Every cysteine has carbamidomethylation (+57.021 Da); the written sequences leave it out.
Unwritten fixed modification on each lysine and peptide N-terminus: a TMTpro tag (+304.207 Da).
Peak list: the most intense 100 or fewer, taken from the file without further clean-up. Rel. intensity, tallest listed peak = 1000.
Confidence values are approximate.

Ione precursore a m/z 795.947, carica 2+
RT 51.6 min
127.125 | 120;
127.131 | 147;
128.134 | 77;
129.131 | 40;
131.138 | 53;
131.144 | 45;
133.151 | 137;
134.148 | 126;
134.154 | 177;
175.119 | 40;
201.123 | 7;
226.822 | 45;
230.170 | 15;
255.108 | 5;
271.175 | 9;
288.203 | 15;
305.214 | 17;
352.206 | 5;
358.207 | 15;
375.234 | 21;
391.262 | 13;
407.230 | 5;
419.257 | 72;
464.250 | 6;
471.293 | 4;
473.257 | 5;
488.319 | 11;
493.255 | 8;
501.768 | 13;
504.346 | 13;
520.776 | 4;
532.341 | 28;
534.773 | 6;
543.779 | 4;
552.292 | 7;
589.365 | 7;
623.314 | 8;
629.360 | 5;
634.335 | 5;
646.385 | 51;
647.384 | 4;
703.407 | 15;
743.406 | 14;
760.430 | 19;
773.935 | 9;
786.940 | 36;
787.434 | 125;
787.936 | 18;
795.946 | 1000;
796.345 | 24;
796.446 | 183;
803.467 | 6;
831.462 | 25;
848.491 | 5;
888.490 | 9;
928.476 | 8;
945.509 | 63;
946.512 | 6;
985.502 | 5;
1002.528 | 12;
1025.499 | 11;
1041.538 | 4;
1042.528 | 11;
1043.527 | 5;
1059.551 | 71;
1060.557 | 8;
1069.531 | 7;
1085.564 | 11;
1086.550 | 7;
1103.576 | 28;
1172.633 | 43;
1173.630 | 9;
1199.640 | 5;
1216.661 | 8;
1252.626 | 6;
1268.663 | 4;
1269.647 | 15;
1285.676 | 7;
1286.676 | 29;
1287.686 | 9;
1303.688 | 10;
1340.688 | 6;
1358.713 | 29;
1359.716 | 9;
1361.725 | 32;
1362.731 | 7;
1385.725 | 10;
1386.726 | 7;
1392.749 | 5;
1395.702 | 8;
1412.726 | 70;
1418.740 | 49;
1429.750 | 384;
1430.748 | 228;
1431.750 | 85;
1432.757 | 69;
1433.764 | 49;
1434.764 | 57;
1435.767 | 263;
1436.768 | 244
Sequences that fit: {"NLNGQNGTISLR": 0.99}
Mods: only the fixed ones | Bonds covered: 11 of 11 | Neutral mass: 1589.879 Da
Fragment ions:
reporter: 127.125
reporter: 127.131
reporter: 128.134
reporter: 129.131
reporter: 131.138
reporter: 131.144
reporter: 133.151
reporter: 134.148
reporter: 134.154
y1: 175.119
internal IS: 201.123
y2-NH3: 271.175
y2: 288.203
cleaved tag: 305.214
y3-NH3: 358.207
y3: 375.234
a1: 391.262
b1: 419.257
y9-H2O++: 464.250
y4-NH3: 471.293
y9++: 473.257
y4: 488.319
a2: 504.346
b2: 532.341
y5: 589.365
b3-NH3: 629.360
b3: 646.385
b3 13C: 647.384
b4: 703.407
y7-NH3: 743.406
y7: 760.430
prec-H2O++: 786.940
prec-NH3++: 787.434
prec-NH3++ 13C: 787.936
prec++: 795.946
prec++ 13C: 796.446
a5: 803.467
b5: 831.462
y8: 888.490
b6-NH3: 928.476
b6: 945.509
b6 13C: 946.512
b7-NH3: 985.502
b7: 1002.528
y10-H2O: 1041.538
y10-NH3: 1042.528
y10-NH3 13C: 1043.527
y10: 1059.551
y10 13C: 1060.557
b8-H2O: 1085.564
b8-NH3: 1086.550
b8: 1103.576
y11: 1172.633
y11 13C: 1173.630
b9-NH3: 1199.640
b9: 1216.661
b10-H2O: 1285.676
b10: 1303.688

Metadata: Proteins were cut into peptides with trypsin. Instrument: Orbitrap Fusion Lumos.